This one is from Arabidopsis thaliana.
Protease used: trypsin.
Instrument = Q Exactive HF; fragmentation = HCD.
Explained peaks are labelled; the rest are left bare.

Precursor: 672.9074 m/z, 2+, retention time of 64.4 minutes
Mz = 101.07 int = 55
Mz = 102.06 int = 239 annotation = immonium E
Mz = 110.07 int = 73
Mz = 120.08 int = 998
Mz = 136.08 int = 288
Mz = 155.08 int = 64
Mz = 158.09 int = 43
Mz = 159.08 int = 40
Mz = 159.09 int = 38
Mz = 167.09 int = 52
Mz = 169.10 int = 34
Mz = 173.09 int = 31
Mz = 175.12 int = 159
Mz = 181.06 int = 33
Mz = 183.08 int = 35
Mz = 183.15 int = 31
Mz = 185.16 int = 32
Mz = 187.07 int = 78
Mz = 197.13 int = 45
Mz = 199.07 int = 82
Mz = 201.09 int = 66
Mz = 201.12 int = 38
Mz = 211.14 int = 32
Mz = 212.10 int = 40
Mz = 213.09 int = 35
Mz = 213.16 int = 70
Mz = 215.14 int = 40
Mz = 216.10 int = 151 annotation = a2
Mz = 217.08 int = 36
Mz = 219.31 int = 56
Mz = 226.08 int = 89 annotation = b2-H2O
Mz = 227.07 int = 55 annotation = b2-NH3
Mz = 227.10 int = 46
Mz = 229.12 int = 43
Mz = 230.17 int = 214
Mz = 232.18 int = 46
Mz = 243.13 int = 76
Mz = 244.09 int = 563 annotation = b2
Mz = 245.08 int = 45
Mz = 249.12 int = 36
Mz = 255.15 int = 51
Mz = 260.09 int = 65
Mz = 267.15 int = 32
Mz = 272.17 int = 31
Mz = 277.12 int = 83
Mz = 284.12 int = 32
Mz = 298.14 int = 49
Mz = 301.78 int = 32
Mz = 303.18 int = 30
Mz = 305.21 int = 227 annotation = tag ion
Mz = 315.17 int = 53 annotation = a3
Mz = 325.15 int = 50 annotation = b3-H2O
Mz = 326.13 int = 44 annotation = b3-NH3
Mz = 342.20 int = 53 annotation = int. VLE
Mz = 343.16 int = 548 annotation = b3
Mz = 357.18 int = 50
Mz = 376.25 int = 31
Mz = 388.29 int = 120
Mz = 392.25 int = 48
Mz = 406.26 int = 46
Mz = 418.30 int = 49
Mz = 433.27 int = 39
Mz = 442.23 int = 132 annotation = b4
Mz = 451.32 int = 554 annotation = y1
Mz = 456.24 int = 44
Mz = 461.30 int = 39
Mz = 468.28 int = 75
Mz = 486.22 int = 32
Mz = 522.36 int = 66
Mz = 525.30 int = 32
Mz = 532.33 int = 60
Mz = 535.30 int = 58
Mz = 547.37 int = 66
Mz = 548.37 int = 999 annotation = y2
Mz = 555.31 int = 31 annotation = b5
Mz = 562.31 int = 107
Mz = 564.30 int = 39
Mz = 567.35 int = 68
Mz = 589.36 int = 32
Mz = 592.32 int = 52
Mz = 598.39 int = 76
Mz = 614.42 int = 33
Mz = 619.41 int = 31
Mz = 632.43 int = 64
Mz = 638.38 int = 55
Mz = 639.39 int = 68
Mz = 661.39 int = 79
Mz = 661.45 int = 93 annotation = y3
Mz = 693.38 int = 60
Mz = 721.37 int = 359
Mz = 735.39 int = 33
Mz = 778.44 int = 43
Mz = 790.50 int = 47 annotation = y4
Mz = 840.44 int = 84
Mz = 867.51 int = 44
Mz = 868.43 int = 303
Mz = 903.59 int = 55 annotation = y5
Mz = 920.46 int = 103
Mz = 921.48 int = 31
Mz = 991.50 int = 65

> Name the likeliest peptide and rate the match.
NEVVLEIPK(+304.21), 99%

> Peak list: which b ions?
b2, b3, b4 and b5.

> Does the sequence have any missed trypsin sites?
No, none.

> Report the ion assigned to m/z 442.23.
The signal at m/z 442.23 is annotated b4: the first 4 residues (NEVV), charge 1+.